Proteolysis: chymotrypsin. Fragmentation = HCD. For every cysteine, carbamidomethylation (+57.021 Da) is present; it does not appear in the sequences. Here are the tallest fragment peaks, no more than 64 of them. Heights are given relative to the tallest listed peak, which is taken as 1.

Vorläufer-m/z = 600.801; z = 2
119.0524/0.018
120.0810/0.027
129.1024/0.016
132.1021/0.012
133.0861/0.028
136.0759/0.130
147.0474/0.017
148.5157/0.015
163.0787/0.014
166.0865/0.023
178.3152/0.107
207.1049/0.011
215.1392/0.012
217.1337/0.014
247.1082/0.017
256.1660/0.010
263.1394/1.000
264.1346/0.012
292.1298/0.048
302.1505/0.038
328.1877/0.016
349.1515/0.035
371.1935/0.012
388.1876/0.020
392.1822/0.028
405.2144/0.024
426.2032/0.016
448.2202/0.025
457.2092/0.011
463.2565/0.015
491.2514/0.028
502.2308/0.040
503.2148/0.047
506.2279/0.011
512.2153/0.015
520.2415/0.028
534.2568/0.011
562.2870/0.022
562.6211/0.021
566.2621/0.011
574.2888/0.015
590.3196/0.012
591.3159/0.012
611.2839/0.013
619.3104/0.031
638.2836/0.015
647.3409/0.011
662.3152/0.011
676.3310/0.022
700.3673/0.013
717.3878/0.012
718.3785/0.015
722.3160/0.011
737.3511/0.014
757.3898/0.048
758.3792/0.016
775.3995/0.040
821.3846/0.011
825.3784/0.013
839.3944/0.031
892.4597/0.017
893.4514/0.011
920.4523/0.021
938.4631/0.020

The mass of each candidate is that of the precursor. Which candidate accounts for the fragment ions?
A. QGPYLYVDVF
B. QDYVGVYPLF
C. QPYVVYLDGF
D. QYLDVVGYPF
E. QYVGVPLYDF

QYLDVVGYPF, choice D.

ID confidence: confident
Matched peaks:
* 263.1394 = y2
* 136.0759 = Y immonium
* 757.3898 = b7-H2O
* 292.1298 = b2
* 503.2148 = b4-NH3
* 775.3995 = b7
* 502.2308 = b4-H2O
* 619.3104 = b5
* 491.2514 = internal-YLDV
* 520.2415 = b4
* 392.1822 = internal-YLD
* 120.0810 = F immonium
* 405.2144 = b3
* 166.0865 = y1
* 920.4523 = b8-H2O
* 938.4631 = b8
* 388.1876 = b3-NH3
* 426.2032 = y3
* 328.1877 = internal-LDV
* 758.3792 = b7-NH3
* 718.3785 = b6
* 700.3673 = b6-H2O
* 371.1935 = internal-DVVG
* 264.1346 = a2
* 591.3159 = a5
* 256.1660 = internal-VVG